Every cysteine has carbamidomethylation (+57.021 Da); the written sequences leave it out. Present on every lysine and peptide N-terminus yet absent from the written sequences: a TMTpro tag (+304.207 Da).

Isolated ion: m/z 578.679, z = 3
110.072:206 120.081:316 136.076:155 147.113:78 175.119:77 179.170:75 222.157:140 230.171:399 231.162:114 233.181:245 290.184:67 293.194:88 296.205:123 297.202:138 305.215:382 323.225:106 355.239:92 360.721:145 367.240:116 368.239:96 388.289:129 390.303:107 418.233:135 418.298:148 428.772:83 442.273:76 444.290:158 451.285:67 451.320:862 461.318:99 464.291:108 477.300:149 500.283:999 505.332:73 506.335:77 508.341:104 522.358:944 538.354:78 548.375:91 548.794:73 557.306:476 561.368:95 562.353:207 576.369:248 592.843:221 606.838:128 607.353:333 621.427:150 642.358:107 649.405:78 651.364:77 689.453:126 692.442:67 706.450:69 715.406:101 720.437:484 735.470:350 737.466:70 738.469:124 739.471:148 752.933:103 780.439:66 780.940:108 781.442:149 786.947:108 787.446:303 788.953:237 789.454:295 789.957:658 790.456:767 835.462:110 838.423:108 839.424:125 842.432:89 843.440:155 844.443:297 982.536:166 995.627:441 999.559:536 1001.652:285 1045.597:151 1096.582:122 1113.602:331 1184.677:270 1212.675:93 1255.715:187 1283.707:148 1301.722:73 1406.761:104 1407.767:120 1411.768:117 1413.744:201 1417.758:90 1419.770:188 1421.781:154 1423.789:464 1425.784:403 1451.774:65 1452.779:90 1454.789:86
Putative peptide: RYIFDNVAK
Match confidence: 99%
Modified residues: only the fixed ones; Chemical formula: C68[13C]14H130N16[15N]4O20; Calculated mass: 1733.0121 Da; Share of listed intensity explained: 41%; Bond coverage: 6 of 8; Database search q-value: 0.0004; Protein match: Reticulocalbin-1 (RCN1, Q15293); Order not fixed by the main ion series: Y2-I3, F4-D5
Annotated peaks: b5^2+ at 500.283, y2 at 522.358, y1 at 451.320, b5 at 999.559, b3-NH3 at 720.437, b6^2+ at 557.306, intact tag at 305.215, y4 at 735.470, b2-NH3 at 607.353, b6 at 1113.602, imm. F at 120.081, a7 at 1184.677, a8 at 1255.715, b5-NH3 at 982.536, imm. Y at 136.076, y3 at 621.427, b8 at 1283.707, b3-NH3^2+ at 360.721, b7^2+ at 606.838, b6-NH3 at 1096.582, b1^2+ at 231.162, b8^2+ at 642.358, b1 at 461.318, y4^2+ at 368.239, b7 at 1212.675, y2-NH3 at 505.332, b6-NH3^2+ at 548.794, b3 at 737.466

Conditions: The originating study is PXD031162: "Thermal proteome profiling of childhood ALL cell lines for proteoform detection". Sample source (organism): Homo sapiens. Sample conditions: material: cells; health: childhood B cell precursor acute lymphoblastic leukemia; extract: soluble protein after heat treatment; fraction: 56. The protease here was trypsin. Precursors were fragmented using HCD; instrument: Q Exactive HF.